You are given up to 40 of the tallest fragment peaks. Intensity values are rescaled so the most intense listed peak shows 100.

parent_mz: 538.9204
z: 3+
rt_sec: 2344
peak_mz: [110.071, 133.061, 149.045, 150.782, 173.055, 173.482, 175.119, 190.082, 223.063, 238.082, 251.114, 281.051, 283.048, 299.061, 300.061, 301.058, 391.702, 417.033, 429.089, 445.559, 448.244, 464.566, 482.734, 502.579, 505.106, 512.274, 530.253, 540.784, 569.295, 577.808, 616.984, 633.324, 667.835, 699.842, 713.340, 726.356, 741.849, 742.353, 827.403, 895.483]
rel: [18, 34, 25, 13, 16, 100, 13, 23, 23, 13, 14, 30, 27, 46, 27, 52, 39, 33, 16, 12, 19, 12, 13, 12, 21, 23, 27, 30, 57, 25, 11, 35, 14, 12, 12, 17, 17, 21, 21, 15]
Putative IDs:
1) M[Oxidation]REIVHIQGGQC[Carbamidomethyl]GN (very strong, 98%)
Modifications: oxidation on M1 and carbamidomethylation on C12; Intensity explained: 36%; Bonds covered: 8 of 13; From protein: Tubulin beta-1/beta-2 chain (TUBB1, P04690); Location: 1-14; Taxon: Chlamydomonas reinhardtii; Specificity: one end was not made by the enzyme; Stretches of unproven order: M1-H6
Assignments: 133.061 is y1, 190.082 is y2, 391.702 is b6++, 895.483 is b7, 448.244 is b7++, 512.274 is b8++, 540.784 is b9++, 569.295 is b10++, 633.324 is b11++, 713.340 is b12++, 741.849 is b13++, 173.055 is y2-NH3, 110.071 is imm. H, 742.353 is b13++ isotope

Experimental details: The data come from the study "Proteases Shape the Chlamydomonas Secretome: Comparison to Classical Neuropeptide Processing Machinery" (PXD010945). Species of origin: Chlamydomonas reinhardtii. The sample: material: soluble secretome of mating gametes; extract: SDS-PAGE gel slice, tryptic digest. Proteolysis was carried out with trypsin. The peptide ions were fragmented by HCD; the mass spectrometer was Orbitrap Fusion.